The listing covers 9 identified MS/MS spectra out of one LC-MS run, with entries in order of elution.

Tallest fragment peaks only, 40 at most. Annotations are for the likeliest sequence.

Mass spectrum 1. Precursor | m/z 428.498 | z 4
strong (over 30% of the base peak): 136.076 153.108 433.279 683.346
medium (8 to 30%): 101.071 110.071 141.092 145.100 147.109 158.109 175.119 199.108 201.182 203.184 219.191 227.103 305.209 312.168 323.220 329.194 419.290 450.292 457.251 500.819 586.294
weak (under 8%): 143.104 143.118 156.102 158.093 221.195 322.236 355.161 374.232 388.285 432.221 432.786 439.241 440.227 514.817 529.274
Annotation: imm Y = 136.076 | y(6) = 683.346 | y(3) = 329.194 | y(5) = 586.294 | imm Q = 101.071 | y(1) = 175.119 | int PE = 227.103 | y(3)-NH3 = 312.168 | y(4) = 457.251 | int PE-CO = 199.108 | int PEQ = 355.161 | y(4)-NH3 = 440.227 | y(1)-NH3 = 158.093 | b(3)²⁺ = 514.817 | y(4)-H2O = 439.241
Proposed sequence: [+304.2054]-QK[+304.2054]YPEQPGR [0.99]

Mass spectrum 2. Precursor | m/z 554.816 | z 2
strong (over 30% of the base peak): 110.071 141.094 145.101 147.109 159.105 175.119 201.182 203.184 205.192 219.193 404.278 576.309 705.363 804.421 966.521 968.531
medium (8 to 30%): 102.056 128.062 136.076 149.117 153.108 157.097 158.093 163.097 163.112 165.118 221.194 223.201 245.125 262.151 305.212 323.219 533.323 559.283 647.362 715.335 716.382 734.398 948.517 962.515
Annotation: y(1) = 175.119 | y(6) = 705.363 | y(5) = 576.309 | b(1) = 404.278 | intact tag = 305.212 | b(4)-H2O = 716.382 | y(2) = 262.151 | b(3) = 647.362 | y(2)-NH3 = 245.125 | b(4) = 734.398 | b(2) = 533.323 | y(1)-NH3 = 158.093 | y(5)-NH3 = 559.283 | imm E = 102.056
Proposed sequence: [+304.2054]-VENSISR [0.98]

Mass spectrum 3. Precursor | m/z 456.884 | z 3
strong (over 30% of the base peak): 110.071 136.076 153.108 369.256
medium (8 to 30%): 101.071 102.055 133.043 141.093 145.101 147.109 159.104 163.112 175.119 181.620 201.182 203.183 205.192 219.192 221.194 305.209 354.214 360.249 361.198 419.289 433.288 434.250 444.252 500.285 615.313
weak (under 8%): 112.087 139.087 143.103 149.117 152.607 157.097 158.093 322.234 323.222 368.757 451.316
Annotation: imm H = 110.071 | imm Y = 136.076 | y(1) = 175.119 | b(1) = 434.250 | imm E = 102.055 | imm C(cam) = 133.043 | y(2) = 361.198 | y(1)-NH3 = 158.093 | imm R-NH3 = 112.087
Proposed sequence: [+304.2054]-EYC[+57.0215]NHWR [0.85] or other [0.15]
Protein: Alpha-galactosidase (GLA, A0A452EX54)
Taxon: Capra hircus

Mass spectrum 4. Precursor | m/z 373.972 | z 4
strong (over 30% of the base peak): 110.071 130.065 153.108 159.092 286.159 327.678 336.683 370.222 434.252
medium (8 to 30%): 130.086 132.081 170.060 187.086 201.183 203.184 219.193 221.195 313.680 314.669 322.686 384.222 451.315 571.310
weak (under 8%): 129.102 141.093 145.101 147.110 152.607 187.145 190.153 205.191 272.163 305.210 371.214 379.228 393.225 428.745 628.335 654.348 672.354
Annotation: imm W = 159.092 | imm H = 110.071 | b(2)²⁺ = 286.159 | b(3)-H2O²⁺ = 327.678 | b(3)²⁺ = 336.683 | b(1) = 434.252 | y(1) = 451.315 | b(2) = 571.310 | b(4)-H2O²⁺ = 384.222 | b(4)²⁺ = 393.225 | b(3)-H2O = 654.348 | intact tag = 305.210 | b(5)²⁺ = 428.745 | b(3) = 672.354
Proposed sequence: [+304.2054]-EHTLAWK[+304.2054] [0.99]

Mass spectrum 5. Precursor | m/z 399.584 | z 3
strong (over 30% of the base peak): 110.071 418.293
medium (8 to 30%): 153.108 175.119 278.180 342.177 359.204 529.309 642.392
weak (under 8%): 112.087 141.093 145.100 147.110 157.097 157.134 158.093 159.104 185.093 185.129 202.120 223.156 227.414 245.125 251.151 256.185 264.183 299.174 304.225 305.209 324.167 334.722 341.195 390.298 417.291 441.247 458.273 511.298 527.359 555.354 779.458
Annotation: imm H = 110.071 | b(1) = 418.293 | y(5) = 529.309 | b(2)²⁺ = 278.180 | y(3)-NH3 = 342.177 | y(6) = 642.392 | y(3) = 359.204 | y(1) = 175.119 | b(2) = 555.354 | y(4) = 458.273 | a(1) = 390.298 | y(2)-NH3 = 245.125 | int HL-CO = 223.156 | int LA = 185.129 | a(2) = 527.359 | b(3)²⁺ = 334.722 | int HL = 251.151 | int PS = 185.093 | y(1)-NH3 = 158.093 | imm R-NH3 = 112.087 | y(3)-H2O = 341.195 | int PS-CO = 157.097 | y(5)-H2O = 511.298 | int LA-CO = 157.134 | y(7) = 779.458 | y(4)-NH3 = 441.247
Proposed sequence: [+304.2054]-LHLAVPSR [0.99]

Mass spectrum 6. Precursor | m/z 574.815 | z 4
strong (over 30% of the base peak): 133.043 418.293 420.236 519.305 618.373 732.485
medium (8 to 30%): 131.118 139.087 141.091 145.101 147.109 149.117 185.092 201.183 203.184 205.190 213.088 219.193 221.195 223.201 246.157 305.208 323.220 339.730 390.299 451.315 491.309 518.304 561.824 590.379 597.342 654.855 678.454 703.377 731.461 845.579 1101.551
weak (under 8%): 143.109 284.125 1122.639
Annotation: b(3) = 618.373 | b(1) = 420.236 | b(2) = 519.305 | imm C(cam) = 133.043 | y(1) = 451.315 | y(3)²⁺ = 339.730 | y(8)²⁺ = 597.342 | y(10)²⁺ = 703.377 | b(4) = 731.461 | intact tag = 305.208 | y(9)²⁺ = 654.855 | a(3) = 590.379 | a(2) = 491.309 | y(3) = 678.454 | y(6)²⁺ = 518.304 | y(7)²⁺ = 561.824 | int PDA = 284.125 | y(7) = 1122.639
Proposed sequence: [+304.2054]-DVVIC[+57.0215]PDASLEDARK[+304.2054] [0.99]

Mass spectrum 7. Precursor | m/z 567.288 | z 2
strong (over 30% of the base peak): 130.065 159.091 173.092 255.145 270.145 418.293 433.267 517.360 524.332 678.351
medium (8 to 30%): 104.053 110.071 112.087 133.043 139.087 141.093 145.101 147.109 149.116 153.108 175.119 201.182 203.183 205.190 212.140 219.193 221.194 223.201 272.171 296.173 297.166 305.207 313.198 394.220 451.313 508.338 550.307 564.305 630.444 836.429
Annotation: y(2) = 173.092 | y(3) = 270.145 | b(3) = 678.351 | b(1) = 433.267 | imm W = 159.091 | b(2) = 564.305 | imm M = 104.053
Proposed sequence: [+304.2054]-QMNWPPG [0.85] or other [0.15]

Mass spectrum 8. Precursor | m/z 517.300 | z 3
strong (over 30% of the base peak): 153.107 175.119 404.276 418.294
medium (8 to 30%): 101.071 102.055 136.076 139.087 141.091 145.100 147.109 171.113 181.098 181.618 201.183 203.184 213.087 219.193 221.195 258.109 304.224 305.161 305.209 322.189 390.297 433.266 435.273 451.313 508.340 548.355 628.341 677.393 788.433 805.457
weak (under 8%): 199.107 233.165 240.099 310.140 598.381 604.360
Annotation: b(1) = 418.294 | y(1) = 175.119 | y(4) = 548.355 | imm E = 102.055 | y(5) = 677.393 | y(2) = 322.189 | y(6) = 805.457 | y(3) = 435.273 | y(2)-NH3 = 305.161 | a(1) = 390.297 | imm Q = 101.071 | y(6)-NH3 = 788.433 | b(3)-H2O = 598.381
Proposed sequence: [+304.2054]-LPTEQELLFR [0.99]

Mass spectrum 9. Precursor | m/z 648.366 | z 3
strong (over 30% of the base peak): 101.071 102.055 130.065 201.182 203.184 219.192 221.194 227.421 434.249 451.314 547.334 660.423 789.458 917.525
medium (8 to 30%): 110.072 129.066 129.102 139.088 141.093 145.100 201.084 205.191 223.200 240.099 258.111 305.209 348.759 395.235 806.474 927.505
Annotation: b(2) = 547.334 | b(1) = 434.249 | b(3) = 660.423 | b(5) = 917.525 | y(1) = 451.314 | imm E = 102.055 | b(4) = 789.458 | imm Q = 101.071 | y(5) = 927.505 | intact tag = 305.209 | int AE = 201.084
Proposed sequence: [+304.2054]-ELLEQVAEFEK[+304.2054] [0.99]

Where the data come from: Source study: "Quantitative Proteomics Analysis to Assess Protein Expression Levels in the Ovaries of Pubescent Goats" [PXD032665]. The specimen is from Capra hircus. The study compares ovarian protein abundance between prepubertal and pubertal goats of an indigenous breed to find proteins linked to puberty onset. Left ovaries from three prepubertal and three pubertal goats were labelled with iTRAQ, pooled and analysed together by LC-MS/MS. Sample details: strain: Anhui white goat; material: ovary; itraq mix: prepubertal and pubertal ovaries. Digestion: trypsin. The instrument in this experiment was Q Exactive HF.